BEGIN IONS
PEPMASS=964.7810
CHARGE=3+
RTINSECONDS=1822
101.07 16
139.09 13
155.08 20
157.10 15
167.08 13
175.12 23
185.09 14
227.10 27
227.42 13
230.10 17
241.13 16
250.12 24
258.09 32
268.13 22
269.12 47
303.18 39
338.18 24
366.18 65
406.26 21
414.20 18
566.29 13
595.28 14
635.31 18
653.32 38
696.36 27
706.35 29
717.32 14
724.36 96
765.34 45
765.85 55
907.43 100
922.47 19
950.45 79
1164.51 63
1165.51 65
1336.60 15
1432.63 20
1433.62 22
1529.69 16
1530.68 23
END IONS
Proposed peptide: [iTRAQ8plex]-TC[Carbamidomethyl]SAPEPSTQPPGNPC[Carbamidomethyl]PGSAYEQR
Estimated probability: 99%
Modifications: an iTRAQ 8-plex tag on the N-terminus, carbamidomethylation on C2 and carbamidomethylation on C16; Calculated monoisotopic mass: 2891.3121 Da; Matched intensity: 85%; Backbone bonds with an ion: 12 of 23; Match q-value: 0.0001; Source protein: Complement factor properdin (CFP, A0A452FG11); Protein positions: 220-243; Taxon: Capra hircus; Measured neutral mass: 2891.321 Da; Residues whose order the peaks leave open: P5-E6, P7-Q10, P12-N14, P15-C16, P17-A20, Y21-E22
Peak assignments:
175.12 → y(1)
303.18 → y(2)
595.28 → y(4)
907.43 → y(8)
1164.51 → y(10)
1432.63 → y(13)
1529.69 → y(14)
765.34 → y(14)(2+)
406.26 → b(1)
566.29 → b(2)
653.32 → b(3)
724.36 → b(4)
950.45 → b(6)
635.31 → b(3)-H2O
706.35 → b(4)-H2O
696.36 → a(4)
155.08 → int(PG)
157.10 → int(PS-CO)
167.08 → int(PS-H2O)
185.09 → int(PS)
227.10 → int(PE)
230.10 → int(PC[Carbamidomethyl]-CO)
258.09 → int(PC[Carbamidomethyl])
269.12 → int(PGN)
366.18 → int(PPGN)
414.20 → int(PSTQ)
101.07 → imm. Q
765.85 → y(14)(2+) iso1
1165.51 → y(10) iso1
1530.68 → y(14) iso1

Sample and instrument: The sample material stems from Capra hircus. The sample: strain: Anhui white goat; material: ovary; itraq mix: prepubertal and pubertal ovaries. The peptides result from digestion with trypsin. Which instrument? Q Exactive HF.